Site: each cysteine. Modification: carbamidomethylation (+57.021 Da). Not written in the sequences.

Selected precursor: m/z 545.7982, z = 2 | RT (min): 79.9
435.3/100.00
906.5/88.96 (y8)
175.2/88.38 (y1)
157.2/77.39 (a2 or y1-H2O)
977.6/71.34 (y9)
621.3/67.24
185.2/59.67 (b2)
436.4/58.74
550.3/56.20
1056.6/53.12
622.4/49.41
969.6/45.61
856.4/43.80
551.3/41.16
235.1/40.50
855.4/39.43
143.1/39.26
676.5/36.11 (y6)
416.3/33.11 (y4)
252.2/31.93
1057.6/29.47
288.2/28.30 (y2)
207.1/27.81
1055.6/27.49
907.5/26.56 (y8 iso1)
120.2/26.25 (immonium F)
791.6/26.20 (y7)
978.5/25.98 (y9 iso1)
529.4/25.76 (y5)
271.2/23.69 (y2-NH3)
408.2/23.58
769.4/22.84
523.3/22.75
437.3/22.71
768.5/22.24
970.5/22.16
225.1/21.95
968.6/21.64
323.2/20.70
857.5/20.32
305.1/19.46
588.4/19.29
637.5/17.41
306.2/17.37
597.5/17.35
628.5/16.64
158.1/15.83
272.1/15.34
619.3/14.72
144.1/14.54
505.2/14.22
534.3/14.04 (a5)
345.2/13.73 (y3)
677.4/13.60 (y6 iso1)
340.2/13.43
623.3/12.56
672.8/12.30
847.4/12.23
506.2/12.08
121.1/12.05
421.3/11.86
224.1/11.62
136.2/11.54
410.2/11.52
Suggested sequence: IADDFLAGLR, probability 99%
PTMs: none
Calculated mass: 1089.5819 Da
Explained intensity: 35%
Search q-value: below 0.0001
Observed mass: 1089.582 Da
Stretches of unproven order: none

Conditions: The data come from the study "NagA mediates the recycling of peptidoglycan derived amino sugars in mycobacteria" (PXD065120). Sample from Mycolicibacterium smegmatis. Experimental condition: material: whole cells; medium: Middlebrook 7H9; time: mid-exponential phase (OD600 0.8); genotype: wild type. Peptides were produced with trypsin as the protease. Run on Orbitrap Fusion. Fragments were measured at unit resolution, so match them within 0.5 m/z.